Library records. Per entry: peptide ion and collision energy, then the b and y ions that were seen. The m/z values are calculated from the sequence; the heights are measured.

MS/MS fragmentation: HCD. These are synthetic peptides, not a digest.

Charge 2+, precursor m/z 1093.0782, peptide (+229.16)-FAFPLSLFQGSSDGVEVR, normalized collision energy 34
175.119=17[y1] 274.187=34[y2] 377.239=42[b1] 403.230=3[y3] 448.276=83[b2] 559.320=92[y5] 595.344=100[b3] 674.347=4[y6] 692.397=5[b4] 761.379=3[y7]
795.910=2[y15(2+)] 805.481=14[b5] 848.411=2[y8] 869.444=3[y16(2+)] 892.513=14[b6] 905.432=13[y9] 1005.597=10[b7] 1033.491=8[y10] 1152.666=8[b8] 1180.559=13[y11]
1280.724=6[b9] 1293.643=8[y12] 1337.745=2[b10] 1380.675=12[y13] 1424.778=2[b11] 1493.759=4[y14] 1590.812=44[y15] 1626.837=9[b13] 1737.881=8[y16] 1808.918=6[y17]
1911.969=2[b16]

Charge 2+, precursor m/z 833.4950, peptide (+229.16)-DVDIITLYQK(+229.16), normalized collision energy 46
345.197=38[b1] 376.276=11[y1] 444.266=9[b2] 504.334=6[y2] 559.292=100[b3] 667.398=5[y3] 672.377=20[b4] 780.482=2[y4] 785.461=8[b5] 881.529=1[y5]
886.508=3[b6]

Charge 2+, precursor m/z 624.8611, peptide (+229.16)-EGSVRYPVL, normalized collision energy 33
132.102=3[y1] 231.170=5[y2] 328.223=44[y3] 359.213=37[b1] 379.722=100[b5(2+)] 416.234=6[b2] 461.253=51[b6(2+)] 491.286=19[y4] 503.266=14[b3] 509.780=17[b7(2+)]
559.314=73[b8(2+)] 602.335=17[b4] 647.388=4[y5] 746.456=4[y6] 758.436=9[b5] 833.488=3[y7] 890.509=29[y8]

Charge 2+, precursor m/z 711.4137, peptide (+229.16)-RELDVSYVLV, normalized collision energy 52
118.086=5[y1] 231.170=10[y2] 386.271=26[b1] 421.750=10[b5(2+)] 465.266=12[b6(2+)] 515.314=12[b2] 628.398=14[b3] 743.425=100[b4] 842.493=10[b5] 929.525=7[b6]

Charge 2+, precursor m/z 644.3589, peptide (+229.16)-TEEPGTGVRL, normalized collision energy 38
132.102=2[y1] 288.203=6[y2] 331.218=24[b1] 387.271=2[y3] 444.293=6[y4] 460.260=45[b2] 545.341=3[y5] 578.812=32[b9(2+)] 589.303=100[b3] 602.362=4[y6]
686.356=3[b4] 699.415=85[y7] 743.377=12[b5] 828.457=18[y8] 844.425=15[b6] 901.446=27[b7] 957.500=11[y9] 1000.515=11[b8]

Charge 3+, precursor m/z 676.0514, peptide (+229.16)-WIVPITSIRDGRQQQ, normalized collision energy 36
147.076=15[y1] 416.250=31[b1] 529.334=54[b2] 616.316=38[y5] 628.402=100[b3] 699.876=23[y12(2+)] 705.919=23[b10(2+)] 731.343=15[y6] 749.410=15[y13(2+)] 805.952=31[y14(2+)]
838.539=15[b5]

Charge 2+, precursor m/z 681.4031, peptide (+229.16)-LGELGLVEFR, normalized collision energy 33
175.119=28[y1] 322.187=100[y2] 343.254=22[b1] 400.276=5[b2] 451.230=3[y3] 529.318=25[b3] 550.298=3[y4] 642.402=12[b4] 663.382=2[y5] 699.424=33[b5]
720.404=12[y6] 812.508=48[b6] 833.488=21[y7] 911.576=29[b7] 962.531=5[y8] 1019.552=43[y9] 1040.619=66[b8] 1187.687=12[b9]

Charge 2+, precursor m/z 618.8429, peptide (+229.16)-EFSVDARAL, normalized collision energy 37
132.102=4[y1] 203.139=6[y2] 359.213=17[b1] 430.277=100[y4] 506.281=7[b2] 517.777=13[b7(2+)] 545.304=2[y5] 553.296=2[b8(2+)] 593.313=14[b3] 644.373=1[y6]
692.382=8[b4] 731.405=3[y7] 807.409=50[b5] 878.473=10[y8]

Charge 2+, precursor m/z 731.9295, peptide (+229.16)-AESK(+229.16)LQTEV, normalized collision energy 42
118.086=2[y1] 301.207=73[b1] 348.177=3[y3] 430.250=90[b2] 437.774=79[b4(2+)] 494.316=63[b5(2+)] 517.282=39[b3] 558.345=100[b6(2+)] 608.869=33[b7(2+)] 673.390=35[b8(2+)]
874.540=9[b4] 946.577=9[y6] 987.624=5[b5] 1033.609=16[y7] 1162.652=13[y8]

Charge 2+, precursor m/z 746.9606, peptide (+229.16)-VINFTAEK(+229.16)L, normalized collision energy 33
329.239=100[b1] 442.323=51[b2] 489.360=33[y2] 556.366=31[b3] 618.402=18[y3] 681.413=53[b8(2+)] 689.440=22[y4] 703.434=22[b4] 790.487=33[y5] 804.482=18[b5]
875.519=11[b6] 937.556=20[y6] 1004.561=18[b7] 1051.599=49[y7] 1164.683=53[y8]

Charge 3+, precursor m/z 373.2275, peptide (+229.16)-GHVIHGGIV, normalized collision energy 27
118.086=22[y1] 212.629=3[b2(2+)] 231.170=2[y2] 262.163=2[b3(2+)] 318.705=1[b4(2+)] 387.235=18[b5(2+)] 415.745=24[b6(2+)] 416.245=10[y8(2+)] 424.251=11[b2] 444.256=100[b7(2+)]
500.798=11[b8(2+)] 523.319=17[b3] 636.403=24[b4]